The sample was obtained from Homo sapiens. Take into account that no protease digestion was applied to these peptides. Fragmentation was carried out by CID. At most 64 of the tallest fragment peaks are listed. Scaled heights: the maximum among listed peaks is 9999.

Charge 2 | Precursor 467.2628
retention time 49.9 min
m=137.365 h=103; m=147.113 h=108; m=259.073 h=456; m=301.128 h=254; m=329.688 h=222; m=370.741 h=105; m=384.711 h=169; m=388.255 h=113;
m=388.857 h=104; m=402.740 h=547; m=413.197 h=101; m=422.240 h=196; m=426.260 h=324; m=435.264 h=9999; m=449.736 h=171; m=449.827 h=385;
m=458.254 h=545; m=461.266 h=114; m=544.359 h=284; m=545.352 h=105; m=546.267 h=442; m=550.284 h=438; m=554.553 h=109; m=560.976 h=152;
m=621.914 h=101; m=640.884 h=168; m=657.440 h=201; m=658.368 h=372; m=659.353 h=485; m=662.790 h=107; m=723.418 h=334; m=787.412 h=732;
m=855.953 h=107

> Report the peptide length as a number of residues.
A total of 8 residues.

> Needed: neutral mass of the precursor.
The calculation (m/z − 1.00728) × 2 returns 932.511 Da.

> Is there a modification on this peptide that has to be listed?
Yes, this peptide has oxidation on M2.

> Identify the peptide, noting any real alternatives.
EM(+15.99)LRAAVK
Certainty: 99%

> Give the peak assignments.
y1 = 147.11; y4 = 388.26; y5 = 544.36; y6 = 657.44; y7²⁺ = 402.74; b4 = 546.27; b7 = 787.41; y7-CH4SO²⁺ = 370.74; b2-H2O = 259.07; b7-CH4SO = 723.42; parent-CH4SO²⁺ = 435.26; parent-H2O²⁺ = 458.25

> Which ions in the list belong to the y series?
y1, y4, y5, y6 and y7.